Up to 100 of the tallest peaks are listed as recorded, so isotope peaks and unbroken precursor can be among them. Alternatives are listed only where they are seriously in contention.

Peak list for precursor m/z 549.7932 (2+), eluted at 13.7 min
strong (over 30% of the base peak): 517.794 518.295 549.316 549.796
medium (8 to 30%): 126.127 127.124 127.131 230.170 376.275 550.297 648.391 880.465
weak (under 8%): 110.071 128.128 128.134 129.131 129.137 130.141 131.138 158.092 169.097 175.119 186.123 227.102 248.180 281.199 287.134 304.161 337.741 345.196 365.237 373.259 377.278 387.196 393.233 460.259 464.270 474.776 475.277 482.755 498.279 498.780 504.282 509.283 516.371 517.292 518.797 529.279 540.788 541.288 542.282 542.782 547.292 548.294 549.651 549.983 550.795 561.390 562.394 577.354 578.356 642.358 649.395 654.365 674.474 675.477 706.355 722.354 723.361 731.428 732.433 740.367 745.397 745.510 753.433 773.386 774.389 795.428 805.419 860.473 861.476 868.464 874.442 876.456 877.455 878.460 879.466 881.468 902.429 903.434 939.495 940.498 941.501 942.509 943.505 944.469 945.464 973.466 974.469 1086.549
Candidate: [+229.1629]-YALAM[+15.9949]ER (very likely)
Modified residues: a TMT 6/10/11-plex tag on the N-terminus and oxidation on M5
Calculated mass: 1097.5742 Da
Explained intensity: 60%
Bond coverage: 6 of 6
Protein match: Putative golgi vesicle protein (CTHT_0032960, G0S5H3)
Protein positions: 159-165
Protein's organism: Chaetomium thermophilum
Order not fixed by the main ion series: none
Interpreted peaks:
m/z 517.794: precursor-CH4SO²⁺
m/z 518.295: precursor-CH4SO²⁺+i
m/z 549.796: precursor²⁺
m/z 550.297: precursor²⁺+i
m/z 230.170: intact tag
m/z 127.131: tag reporter
m/z 126.127: tag reporter
m/z 127.124: tag reporter
m/z 648.391: b(4)
m/z 175.119: y(1)
m/z 129.137: tag reporter
m/z 128.128: tag reporter
m/z 128.134: tag reporter
m/z 131.138: tag reporter
m/z 130.141: tag reporter
m/z 129.131: tag reporter
m/z 577.354: b(3)
m/z 731.428: b(5)-CH4SO
m/z 365.237: a(1)
m/z 464.270: b(2)
m/z 860.473: b(6)-CH4SO
m/z 642.358: y(6)-CH4SO
m/z 393.233: b(1)
m/z 649.395: b(4)+i
m/z 304.161: y(2)
m/z 795.428: b(5)
m/z 518.797: precursor-CH4SO²⁺+2i
m/z 158.092: y(1)-NH3
m/z 287.134: y(2)-NH3
m/z 861.476: b(6)-CH4SO+i
m/z 732.433: b(5)-CH4SO+i
m/z 540.788: precursor-H2O²⁺
m/z 387.196: y(3)-CH4SO
m/z 706.355: y(6)
m/z 578.356: b(3)+i
m/z 550.795: precursor²⁺+2i
m/z 541.288: precursor-H2O²⁺+i

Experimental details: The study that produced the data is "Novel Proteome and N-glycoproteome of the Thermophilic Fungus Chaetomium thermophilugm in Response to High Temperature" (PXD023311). Organism(s): Thermochaetoides thermophila. Conditions of this sample: strain: CGMCC 3.17990; material: mycelium; medium: CCM medium; time: 3 days growth; temperature: 30, 50 and 55 °C mixed in one TMT set; fraction: 7. Protein cleavage by trypsin. Fragmentation by HCD; spectra measured on Q Exactive Plus.